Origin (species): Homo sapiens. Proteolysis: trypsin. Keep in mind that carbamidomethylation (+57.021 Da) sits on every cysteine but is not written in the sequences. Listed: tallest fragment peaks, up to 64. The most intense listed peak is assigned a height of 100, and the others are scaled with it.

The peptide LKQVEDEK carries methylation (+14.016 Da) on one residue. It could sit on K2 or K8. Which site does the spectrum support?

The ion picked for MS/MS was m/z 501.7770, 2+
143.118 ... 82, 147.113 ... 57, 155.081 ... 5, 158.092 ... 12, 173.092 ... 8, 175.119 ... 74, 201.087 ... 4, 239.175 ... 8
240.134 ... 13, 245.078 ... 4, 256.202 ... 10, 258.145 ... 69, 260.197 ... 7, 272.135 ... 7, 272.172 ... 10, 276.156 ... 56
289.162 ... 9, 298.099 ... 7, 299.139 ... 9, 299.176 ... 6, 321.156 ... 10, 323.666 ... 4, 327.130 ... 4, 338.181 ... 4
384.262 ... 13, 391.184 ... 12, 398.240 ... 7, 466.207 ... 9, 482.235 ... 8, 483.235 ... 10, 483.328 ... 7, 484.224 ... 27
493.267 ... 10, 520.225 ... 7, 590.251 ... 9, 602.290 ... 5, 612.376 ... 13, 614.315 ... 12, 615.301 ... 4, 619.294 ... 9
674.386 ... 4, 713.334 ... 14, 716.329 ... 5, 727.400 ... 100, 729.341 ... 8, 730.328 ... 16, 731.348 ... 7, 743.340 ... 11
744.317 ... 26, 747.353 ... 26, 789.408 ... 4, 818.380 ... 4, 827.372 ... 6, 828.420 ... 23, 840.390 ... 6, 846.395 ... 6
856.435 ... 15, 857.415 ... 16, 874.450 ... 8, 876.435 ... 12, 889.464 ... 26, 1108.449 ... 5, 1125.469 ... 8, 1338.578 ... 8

y(1) at 147.113, y(2) at 276.156 and b(6) at 727.400 will fit K2 but will not fit K8. K2 carries the modification: LK[+14.0157]QVEDEK.

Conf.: probable
Fragment assignments:
mz,ion
147.113,y(1)
239.175,b(2)-NH3
245.078,ED internal
256.202,b(2)
258.145,y(2)-H2O
276.156,y(2)
384.262,b(3)
391.184,y(3)
483.328,b(4)
493.267,precursor-NH3++
520.225,y(4)
612.376,b(5)
619.294,y(5)
727.400,b(6)
729.341,y(6)-H2O
730.328,y(6)-NH3
747.353,y(6)
856.435,b(7)
889.464,y(7)